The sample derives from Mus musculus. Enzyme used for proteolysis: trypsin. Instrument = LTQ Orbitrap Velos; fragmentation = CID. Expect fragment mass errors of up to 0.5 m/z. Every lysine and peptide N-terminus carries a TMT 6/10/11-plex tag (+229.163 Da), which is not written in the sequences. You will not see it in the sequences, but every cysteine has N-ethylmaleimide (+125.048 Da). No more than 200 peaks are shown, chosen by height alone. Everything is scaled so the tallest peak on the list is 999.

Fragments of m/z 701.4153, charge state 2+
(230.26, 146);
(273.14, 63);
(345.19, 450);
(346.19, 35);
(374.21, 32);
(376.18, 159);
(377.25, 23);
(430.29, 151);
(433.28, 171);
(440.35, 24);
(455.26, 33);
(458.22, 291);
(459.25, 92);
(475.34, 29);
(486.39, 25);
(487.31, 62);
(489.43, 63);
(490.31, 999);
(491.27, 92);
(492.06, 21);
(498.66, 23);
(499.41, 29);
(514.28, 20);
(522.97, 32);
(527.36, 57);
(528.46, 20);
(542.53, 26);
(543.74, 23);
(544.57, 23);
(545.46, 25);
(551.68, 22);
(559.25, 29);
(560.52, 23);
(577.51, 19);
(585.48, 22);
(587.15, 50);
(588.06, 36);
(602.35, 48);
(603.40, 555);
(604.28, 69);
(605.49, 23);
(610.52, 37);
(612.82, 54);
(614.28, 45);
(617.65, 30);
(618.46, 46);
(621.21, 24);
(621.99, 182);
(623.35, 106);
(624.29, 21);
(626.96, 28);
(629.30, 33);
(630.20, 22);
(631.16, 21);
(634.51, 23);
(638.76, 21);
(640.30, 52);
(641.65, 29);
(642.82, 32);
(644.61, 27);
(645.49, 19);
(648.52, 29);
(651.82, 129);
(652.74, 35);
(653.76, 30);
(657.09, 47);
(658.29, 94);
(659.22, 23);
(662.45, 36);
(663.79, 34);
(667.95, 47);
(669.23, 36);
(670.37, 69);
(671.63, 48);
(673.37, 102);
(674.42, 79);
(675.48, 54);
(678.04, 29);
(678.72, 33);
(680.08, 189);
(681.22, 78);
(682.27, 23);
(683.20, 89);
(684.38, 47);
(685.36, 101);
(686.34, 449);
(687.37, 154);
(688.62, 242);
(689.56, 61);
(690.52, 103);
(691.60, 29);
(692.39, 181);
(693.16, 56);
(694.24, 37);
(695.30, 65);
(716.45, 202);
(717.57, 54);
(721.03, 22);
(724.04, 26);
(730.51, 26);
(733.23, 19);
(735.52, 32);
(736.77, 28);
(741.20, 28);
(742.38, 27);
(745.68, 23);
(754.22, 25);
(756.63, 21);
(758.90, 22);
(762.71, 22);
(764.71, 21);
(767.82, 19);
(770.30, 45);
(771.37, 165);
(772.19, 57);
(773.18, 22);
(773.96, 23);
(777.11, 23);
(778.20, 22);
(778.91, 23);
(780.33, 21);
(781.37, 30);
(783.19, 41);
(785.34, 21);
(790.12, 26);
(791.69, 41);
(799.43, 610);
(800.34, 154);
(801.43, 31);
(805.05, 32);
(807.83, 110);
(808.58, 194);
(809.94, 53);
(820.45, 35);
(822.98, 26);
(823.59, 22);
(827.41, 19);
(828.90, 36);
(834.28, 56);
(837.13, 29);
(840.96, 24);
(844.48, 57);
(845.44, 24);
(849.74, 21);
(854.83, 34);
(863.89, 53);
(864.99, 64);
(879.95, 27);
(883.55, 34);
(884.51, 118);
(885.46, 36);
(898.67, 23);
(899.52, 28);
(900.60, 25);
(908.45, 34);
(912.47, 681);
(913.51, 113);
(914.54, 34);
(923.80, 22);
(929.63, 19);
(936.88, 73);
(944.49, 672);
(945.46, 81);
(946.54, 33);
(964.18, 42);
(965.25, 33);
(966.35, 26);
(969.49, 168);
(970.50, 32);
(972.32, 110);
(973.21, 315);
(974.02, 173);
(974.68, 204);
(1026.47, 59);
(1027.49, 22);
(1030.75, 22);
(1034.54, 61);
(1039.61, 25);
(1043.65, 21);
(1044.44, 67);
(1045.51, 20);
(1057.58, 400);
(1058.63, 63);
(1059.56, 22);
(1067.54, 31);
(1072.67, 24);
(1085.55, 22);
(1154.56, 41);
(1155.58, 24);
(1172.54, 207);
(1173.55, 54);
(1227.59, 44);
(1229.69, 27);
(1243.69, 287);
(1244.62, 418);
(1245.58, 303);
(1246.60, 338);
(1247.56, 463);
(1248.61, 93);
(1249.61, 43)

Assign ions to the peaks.
y1+ +K = 376.18, y2+ +G = 433.28, y3+ +G = 490.31, y4+ +I = 603.40, y5+ +L = 716.45, y6+ +C = 944.49, y7+ +I = 1057.58, b1+ +D = 345.19, b2+ +I = 458.22, b3+ +C = 686.34, b4+ +L = 799.43, b5+ +I = 912.47, b6+ +G = 969.49, b7+ +G = 1026.47, b4-H2O+ = 781.37, a2+ = 430.29, a3+ = 658.29, a4+ = 771.37, a5+ = 884.51, prec-H2O++ = 692.39, y1+ 13C = 377.25, b2+ 13C = 459.25, y3+ 13C = 491.27, y4+ 13C = 604.28, b3+ 13C = 687.37, y5+ 13C = 717.57, b4+ 13C = 800.34, b5+ 13C = 913.51, y6+ 13C = 945.46, b6+ 13C = 970.50, b7+ 13C = 1027.49, y7+ 13C = 1058.63

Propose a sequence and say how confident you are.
{"DICLIGGK": "very strong, 99%"}

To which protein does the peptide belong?
von Willebrand factor A domain-containing protein 8 (Vwa8, Q8CC88), residues 441 to 448.

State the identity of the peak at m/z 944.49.
What appears at m/z 944.49 is y6+, namely the last 6 residues (CLIGGK), charge 1+.

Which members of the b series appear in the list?
b1, b2, b3, b4, b5, b6 and b7.

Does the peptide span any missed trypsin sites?
None.